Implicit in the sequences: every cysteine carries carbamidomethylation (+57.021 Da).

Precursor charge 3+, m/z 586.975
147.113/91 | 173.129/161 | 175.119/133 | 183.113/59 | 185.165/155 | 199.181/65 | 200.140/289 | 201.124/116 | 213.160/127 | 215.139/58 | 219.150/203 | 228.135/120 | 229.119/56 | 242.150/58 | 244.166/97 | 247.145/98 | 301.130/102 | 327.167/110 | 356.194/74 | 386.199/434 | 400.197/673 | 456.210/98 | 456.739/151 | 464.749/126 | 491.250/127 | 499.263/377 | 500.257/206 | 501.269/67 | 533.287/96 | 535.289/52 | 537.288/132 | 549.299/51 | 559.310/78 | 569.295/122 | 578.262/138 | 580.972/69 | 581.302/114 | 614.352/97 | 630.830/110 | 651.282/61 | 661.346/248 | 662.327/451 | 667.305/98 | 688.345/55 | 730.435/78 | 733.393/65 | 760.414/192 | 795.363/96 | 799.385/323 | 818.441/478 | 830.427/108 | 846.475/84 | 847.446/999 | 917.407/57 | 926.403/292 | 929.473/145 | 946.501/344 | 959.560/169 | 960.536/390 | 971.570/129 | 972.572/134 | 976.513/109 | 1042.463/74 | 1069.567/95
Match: NRLDYHISVQNMLR - 0.99
Mods: none
Chemical formula: C75H123N25O22S
Theoretical neutral mass: 1757.8995 Da
Order not shown by the fragments: N1-L3, N11-L13
Ions assigned: 175.119: y1 | 533.287: y4 | 661.346: y5 | 760.414: y6 | 847.446: y7 | 960.536: y8 | 549.299: y9^2 | 630.830: y10^2 | 688.345: y11^2 | 499.263: b4 | 662.327: b5 | 799.385: b6 | 400.197: b6^2 | 456.739: b7^2 | 500.257: b8^2 | 830.427: y7-NH3 | 491.250: b8-H2O^2 | 580.972: p-H2O^3 | 581.302: p-NH3^3 | 173.129: internal IS-CO | 183.113: internal IS-H2O | 200.140: internal VQ-CO | 201.124: internal IS | 228.135: internal VQ | 229.119: internal LD | 301.130: internal YH

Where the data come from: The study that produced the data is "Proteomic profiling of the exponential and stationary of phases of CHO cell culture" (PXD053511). Sample: Cricetulus griseus. Recorded for this sample: strain: CHO-K1GS (non-antibody producing); material: cell pellet; medium: CD FortiCHO with 4 mM L-glutamine; treatment: cycloheximide before harvest; dose: 100 µg/ml for 5 min; time: 96 h (exponential phase). Protease: trypsin. Mass spectrometer: Orbitrap Eclipse. Fragmentation method: HCD.